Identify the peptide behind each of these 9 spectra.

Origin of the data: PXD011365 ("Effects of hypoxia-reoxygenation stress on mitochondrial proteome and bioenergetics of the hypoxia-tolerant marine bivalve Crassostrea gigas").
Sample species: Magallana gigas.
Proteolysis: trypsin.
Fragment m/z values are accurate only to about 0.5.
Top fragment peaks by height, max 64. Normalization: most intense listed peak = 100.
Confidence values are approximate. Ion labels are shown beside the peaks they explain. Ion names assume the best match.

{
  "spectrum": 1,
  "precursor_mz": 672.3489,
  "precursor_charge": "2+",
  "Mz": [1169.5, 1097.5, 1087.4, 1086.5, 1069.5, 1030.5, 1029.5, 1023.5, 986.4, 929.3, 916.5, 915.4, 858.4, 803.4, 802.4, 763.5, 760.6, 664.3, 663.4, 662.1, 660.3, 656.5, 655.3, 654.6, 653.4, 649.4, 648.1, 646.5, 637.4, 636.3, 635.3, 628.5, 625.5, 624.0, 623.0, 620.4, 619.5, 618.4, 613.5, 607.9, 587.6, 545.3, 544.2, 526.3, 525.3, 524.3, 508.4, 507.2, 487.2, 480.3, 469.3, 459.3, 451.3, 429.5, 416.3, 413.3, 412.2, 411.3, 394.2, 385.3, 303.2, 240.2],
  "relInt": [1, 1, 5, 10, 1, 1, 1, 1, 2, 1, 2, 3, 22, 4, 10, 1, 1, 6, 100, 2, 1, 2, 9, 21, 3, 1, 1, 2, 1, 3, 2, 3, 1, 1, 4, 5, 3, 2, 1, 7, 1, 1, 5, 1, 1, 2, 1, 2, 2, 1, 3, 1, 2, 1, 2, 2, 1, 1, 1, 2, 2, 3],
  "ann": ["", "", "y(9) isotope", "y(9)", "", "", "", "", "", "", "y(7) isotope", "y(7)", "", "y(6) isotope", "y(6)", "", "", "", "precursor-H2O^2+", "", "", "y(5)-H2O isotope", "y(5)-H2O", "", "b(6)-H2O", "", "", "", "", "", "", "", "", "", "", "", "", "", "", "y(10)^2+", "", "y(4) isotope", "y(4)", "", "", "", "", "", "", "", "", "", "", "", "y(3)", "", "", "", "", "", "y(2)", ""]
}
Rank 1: EKGNLEEQIQR - 99%
Bond coverage: 7 of 10; Measured neutral mass: 1342.683 Da

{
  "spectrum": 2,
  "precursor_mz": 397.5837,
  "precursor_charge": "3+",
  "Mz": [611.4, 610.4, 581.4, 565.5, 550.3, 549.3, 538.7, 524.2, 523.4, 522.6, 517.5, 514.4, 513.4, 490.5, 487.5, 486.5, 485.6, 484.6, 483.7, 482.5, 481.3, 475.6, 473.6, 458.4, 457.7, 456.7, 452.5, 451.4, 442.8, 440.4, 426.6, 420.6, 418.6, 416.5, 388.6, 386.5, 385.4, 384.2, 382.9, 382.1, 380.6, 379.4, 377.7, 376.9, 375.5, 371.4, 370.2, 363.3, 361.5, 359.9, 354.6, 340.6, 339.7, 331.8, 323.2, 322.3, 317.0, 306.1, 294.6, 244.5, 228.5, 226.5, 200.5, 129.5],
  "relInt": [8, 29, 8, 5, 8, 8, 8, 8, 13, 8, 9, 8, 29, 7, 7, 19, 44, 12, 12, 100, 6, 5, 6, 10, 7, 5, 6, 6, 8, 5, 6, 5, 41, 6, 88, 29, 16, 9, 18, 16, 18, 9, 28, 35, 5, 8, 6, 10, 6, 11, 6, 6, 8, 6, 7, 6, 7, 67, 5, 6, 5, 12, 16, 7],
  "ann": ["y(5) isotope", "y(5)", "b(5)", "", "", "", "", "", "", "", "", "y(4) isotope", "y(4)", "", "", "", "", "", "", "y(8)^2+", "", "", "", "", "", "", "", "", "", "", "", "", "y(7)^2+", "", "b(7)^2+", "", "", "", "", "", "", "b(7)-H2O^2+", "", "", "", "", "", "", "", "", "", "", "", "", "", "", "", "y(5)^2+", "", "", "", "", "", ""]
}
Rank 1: NIKPKPPLQR - 99%
Bond coverage: 5 of 9; Measured neutral mass: 1189.729 Da

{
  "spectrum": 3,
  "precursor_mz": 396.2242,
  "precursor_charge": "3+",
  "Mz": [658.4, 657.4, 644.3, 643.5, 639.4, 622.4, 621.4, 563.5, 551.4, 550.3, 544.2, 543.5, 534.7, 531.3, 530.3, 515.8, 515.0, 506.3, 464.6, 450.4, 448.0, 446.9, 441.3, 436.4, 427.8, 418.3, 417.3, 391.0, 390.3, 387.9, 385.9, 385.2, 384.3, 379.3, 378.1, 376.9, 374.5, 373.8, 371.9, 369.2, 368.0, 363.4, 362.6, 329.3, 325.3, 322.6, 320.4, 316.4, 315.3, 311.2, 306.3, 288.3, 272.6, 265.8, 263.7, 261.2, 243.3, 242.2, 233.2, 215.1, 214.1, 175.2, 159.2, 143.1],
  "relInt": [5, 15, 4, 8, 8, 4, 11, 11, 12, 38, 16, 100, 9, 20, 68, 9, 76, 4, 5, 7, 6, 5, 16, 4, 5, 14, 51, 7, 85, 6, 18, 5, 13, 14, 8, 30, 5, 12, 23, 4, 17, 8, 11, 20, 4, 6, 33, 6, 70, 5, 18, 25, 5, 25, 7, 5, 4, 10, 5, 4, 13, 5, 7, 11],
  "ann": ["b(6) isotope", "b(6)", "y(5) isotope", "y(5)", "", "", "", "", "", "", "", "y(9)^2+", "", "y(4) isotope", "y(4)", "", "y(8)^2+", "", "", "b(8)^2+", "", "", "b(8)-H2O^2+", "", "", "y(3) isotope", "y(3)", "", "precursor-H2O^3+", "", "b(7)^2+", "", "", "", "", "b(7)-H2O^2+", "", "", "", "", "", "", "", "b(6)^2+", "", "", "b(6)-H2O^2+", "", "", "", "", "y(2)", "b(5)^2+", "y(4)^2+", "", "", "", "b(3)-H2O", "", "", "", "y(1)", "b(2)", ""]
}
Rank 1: TGTHFILELR - 99%
Bond coverage: 7 of 9; Measured neutral mass: 1185.651 Da

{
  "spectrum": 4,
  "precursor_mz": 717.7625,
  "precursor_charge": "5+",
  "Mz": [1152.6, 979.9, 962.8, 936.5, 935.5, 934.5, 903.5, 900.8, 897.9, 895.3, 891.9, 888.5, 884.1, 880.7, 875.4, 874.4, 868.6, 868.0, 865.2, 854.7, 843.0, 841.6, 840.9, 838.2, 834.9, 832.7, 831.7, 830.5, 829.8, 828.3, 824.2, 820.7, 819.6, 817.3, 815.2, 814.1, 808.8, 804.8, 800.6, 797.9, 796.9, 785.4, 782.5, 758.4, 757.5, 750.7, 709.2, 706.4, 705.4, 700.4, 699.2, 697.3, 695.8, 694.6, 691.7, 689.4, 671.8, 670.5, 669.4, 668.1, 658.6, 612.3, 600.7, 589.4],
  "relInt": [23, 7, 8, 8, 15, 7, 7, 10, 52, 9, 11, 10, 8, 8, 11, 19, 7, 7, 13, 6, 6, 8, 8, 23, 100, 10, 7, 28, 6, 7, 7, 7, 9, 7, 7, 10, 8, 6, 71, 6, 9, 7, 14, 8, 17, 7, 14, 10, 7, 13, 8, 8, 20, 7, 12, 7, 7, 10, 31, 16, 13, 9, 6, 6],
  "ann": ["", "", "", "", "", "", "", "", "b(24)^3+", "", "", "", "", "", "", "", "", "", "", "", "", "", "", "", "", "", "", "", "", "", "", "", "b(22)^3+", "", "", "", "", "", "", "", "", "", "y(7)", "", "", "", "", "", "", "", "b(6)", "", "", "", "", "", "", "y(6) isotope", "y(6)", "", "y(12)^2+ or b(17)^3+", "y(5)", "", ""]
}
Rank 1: IHHPDVSDSEDSKLQFHLIADAYAILGNVHSR - 90%
Bond coverage: 6 of 31; Measured neutral mass: 3583.776 Da

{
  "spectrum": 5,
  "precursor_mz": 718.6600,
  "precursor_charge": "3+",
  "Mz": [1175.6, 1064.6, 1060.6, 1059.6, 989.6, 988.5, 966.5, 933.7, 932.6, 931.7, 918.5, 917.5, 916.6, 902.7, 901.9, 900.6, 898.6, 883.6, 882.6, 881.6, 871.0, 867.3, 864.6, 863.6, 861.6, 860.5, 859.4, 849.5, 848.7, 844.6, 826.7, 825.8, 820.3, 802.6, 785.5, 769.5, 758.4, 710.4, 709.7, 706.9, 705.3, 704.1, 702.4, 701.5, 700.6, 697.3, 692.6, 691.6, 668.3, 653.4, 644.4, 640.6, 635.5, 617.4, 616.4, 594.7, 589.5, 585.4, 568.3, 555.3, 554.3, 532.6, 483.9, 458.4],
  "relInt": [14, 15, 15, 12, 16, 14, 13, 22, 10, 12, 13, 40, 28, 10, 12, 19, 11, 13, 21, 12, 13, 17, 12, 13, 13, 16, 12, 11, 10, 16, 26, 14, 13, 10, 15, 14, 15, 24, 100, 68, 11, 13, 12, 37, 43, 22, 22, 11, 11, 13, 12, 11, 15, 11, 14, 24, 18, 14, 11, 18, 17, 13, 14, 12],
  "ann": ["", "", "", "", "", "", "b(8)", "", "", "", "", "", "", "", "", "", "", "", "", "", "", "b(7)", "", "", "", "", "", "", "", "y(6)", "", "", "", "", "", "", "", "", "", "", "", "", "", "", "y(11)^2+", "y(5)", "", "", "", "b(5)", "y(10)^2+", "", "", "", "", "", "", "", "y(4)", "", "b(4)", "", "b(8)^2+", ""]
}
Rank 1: QYFDVTLVNDDFEETYR - 99%
Bond coverage: 8 of 16; From protein: MAGUK p55 subfamily member 2 (CGI_10022462, K1R4J0); Protein positions: 846-862; Measured neutral mass: 2152.958 Da

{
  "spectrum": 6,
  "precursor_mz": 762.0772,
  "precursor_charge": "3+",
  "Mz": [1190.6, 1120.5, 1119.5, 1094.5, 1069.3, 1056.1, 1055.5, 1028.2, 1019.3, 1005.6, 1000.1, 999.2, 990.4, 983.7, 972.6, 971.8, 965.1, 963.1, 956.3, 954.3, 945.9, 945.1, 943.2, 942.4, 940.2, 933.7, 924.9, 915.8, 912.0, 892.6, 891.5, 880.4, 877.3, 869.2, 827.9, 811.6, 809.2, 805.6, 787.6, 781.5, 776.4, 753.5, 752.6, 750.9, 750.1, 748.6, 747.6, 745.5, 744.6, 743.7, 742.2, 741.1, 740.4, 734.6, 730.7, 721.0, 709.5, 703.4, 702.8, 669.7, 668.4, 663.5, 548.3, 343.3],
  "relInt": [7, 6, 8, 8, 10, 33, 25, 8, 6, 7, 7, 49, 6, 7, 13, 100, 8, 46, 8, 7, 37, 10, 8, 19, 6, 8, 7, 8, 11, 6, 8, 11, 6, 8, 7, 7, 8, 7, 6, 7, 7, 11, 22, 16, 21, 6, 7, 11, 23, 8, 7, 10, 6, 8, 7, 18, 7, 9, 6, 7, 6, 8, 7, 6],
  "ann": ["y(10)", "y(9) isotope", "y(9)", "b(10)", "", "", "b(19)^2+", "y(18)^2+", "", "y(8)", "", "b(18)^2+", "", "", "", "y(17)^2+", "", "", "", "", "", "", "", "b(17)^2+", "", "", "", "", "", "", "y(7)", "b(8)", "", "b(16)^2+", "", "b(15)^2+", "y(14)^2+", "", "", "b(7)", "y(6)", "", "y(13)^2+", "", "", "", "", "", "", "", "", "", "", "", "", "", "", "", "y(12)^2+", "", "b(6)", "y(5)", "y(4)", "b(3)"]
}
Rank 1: DNIPDIIVTIANNDLDFIIR - 99%
Bond coverage: 15 of 19; From protein: Protein-serine/threonine kinase (CGI_10025674, K1RCK5); Protein positions: 288-307; Measured neutral mass: 2283.210 Da

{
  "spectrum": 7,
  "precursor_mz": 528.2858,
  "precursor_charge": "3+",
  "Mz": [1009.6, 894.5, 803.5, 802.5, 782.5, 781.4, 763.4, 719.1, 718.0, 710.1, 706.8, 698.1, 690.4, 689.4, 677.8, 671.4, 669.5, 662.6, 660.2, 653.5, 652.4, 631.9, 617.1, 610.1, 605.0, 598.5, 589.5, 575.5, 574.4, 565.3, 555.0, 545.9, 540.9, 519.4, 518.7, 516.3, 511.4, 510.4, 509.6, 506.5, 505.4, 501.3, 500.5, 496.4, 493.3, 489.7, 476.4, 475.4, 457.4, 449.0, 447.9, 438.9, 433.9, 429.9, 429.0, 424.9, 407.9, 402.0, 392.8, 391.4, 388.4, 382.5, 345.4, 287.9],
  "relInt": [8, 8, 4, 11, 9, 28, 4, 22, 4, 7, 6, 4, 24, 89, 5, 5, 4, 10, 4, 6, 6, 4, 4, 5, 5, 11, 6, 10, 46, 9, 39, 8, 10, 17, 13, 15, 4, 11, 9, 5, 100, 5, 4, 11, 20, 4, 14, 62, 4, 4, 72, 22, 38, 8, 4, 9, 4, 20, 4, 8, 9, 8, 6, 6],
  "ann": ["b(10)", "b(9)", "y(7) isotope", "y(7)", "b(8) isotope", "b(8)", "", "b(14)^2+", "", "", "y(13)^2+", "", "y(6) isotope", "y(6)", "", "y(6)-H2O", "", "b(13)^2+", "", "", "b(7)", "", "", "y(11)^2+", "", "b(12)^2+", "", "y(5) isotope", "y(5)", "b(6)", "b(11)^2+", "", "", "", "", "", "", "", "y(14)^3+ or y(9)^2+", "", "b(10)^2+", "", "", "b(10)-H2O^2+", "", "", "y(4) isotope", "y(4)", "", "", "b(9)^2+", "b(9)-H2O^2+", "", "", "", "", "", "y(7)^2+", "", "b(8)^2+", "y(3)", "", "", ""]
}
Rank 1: GLGHTVSELDVSQLK - 99%
Bond coverage: 11 of 14; Measured neutral mass: 1581.836 Da

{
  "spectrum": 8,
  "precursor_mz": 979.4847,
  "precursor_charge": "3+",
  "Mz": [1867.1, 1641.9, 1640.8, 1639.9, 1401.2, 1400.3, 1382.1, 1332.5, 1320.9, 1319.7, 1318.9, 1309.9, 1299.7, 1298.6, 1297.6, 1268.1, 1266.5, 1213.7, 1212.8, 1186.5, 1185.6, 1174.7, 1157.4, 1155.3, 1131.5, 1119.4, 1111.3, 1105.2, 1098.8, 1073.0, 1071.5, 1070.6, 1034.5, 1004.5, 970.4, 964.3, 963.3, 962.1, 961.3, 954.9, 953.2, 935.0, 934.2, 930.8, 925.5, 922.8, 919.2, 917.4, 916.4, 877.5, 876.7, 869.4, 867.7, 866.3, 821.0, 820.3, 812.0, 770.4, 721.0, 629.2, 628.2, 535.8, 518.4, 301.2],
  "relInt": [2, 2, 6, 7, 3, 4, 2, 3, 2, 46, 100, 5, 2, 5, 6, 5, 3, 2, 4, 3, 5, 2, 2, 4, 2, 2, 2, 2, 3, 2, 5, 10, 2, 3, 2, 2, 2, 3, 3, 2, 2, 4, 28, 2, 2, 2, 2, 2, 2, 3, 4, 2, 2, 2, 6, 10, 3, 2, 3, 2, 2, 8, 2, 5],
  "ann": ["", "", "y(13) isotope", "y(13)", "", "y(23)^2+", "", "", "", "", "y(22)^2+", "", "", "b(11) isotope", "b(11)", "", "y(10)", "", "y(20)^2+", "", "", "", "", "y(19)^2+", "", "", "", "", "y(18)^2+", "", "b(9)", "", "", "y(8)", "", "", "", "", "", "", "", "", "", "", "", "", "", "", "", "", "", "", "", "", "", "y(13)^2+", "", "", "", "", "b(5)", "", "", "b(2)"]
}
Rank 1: HYPDDIQTTLLPLYFDQSEKEEVR - 99%
Bond coverage: 9 of 23; Measured neutral mass: 2935.432 Da

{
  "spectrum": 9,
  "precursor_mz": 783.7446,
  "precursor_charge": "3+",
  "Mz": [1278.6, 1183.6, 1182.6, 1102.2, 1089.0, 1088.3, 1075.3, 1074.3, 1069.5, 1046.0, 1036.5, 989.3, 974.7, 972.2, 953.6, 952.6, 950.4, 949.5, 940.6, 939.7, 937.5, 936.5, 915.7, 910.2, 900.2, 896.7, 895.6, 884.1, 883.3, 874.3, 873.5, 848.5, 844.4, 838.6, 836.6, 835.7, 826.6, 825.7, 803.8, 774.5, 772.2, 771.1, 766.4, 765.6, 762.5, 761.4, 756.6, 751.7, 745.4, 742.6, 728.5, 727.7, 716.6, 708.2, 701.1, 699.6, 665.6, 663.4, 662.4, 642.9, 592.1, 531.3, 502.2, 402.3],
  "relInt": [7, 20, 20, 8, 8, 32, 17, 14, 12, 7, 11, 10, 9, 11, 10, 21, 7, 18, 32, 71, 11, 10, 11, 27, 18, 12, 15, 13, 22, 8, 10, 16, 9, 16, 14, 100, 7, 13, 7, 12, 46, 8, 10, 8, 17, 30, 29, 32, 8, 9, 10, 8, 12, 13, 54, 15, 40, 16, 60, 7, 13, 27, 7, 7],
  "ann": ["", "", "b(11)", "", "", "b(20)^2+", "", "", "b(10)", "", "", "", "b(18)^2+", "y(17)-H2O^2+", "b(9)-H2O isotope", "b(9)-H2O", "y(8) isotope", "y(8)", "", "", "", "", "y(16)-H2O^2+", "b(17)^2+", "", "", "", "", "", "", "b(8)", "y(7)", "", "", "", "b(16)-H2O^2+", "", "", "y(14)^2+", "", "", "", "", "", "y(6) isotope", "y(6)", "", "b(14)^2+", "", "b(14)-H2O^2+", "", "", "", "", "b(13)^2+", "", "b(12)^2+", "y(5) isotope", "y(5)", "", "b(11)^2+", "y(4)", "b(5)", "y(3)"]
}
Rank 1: AIGFINQEPVLFATSVMENIR - 99%
Bond coverage: 13 of 20; Measured neutral mass: 2348.212 Da